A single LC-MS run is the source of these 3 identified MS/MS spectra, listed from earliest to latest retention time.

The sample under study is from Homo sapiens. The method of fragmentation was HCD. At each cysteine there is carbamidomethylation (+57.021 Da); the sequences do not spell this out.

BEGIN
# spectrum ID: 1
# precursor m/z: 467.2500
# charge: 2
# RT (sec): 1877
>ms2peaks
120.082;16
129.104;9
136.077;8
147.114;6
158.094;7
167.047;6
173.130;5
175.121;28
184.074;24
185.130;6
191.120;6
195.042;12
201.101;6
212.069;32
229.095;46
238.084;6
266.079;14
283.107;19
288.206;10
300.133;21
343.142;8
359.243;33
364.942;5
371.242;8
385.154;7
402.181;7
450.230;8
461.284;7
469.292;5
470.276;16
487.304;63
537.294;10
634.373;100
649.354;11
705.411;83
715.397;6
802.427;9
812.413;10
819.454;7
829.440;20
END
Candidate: NNAFQALR, confident, 99%
Calculated monoisotopic mass: 932.4828 Da
Mass error: +2.8 ppm
Ion assignments:
F immonium	120.08
y1-NH3	158.09
y1	175.12
int. AL	185.13
a2	201.10
b2-NH3	212.07
b2	229.10
b3-NH3	283.11
y2	288.21
b3	300.13
y3	359.24
y4-H2O	469.29
y4-NH3	470.28
y4	487.30
y5	634.37
y6	705.41
y7-NH3	802.43
y7	819.45

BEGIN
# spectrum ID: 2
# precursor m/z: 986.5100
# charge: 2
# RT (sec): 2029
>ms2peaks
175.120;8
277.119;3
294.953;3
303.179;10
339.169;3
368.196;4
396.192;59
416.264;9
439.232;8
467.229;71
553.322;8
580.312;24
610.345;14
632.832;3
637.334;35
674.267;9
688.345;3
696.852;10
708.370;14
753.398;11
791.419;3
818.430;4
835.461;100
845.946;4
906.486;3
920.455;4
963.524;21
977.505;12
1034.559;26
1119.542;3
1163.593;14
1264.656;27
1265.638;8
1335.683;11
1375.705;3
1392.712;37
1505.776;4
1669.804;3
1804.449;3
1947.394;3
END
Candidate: [-17.0265]-QVAGGALGATEAQPQGHLQR, confident, 99%
Calculated monoisotopic mass: 1970.9922 Da
Mass error: +6.7 ppm
Ion assignments:
y1	175.12
y2	303.18
b4	339.17
a5	368.20
b5	396.19
y3	416.26
a6	439.23
b6	467.23
y4	553.32
b7	580.31
y5	610.35
y11++	632.83
b8	637.33
y13-NH3++	688.35
y13++	696.85
b9	708.37
y14++	753.40
b10-H2O	791.42
y7-NH3	818.43
y7	835.46
y17++	845.95
b11-H2O	920.46
y8	963.52
precursor-H2O++	977.51
y9	1034.56
b13-H2O	1119.54
y10	1163.59
y11	1264.66
y12	1335.68
y13-NH3	1375.71
y13	1392.71
y14	1505.78
b18	1669.80

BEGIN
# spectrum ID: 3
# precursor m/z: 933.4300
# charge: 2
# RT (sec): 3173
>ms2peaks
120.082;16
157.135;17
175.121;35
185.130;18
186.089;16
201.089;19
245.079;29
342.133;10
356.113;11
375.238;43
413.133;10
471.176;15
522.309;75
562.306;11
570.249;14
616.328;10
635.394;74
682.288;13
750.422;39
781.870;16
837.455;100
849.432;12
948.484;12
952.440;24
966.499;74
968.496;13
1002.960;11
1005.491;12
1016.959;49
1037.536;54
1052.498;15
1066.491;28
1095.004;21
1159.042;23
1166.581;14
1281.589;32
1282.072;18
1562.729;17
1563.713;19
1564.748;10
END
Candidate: [+42.0106]-EVGQEDEAESDIFSIR, confident, 99%
Calculated monoisotopic mass: 1864.8327 Da
Mass error: +6.8 ppm
Ion assignments:
F immonium	120.08
y1	175.12
int. GQ	186.09
int. EA	201.09
int. ED	245.08
y3	375.24
y4	522.31
y5	635.39
y6	750.42
y7	837.46
y8-H2O	948.48
y8	966.50
y9	1037.54
y10	1166.58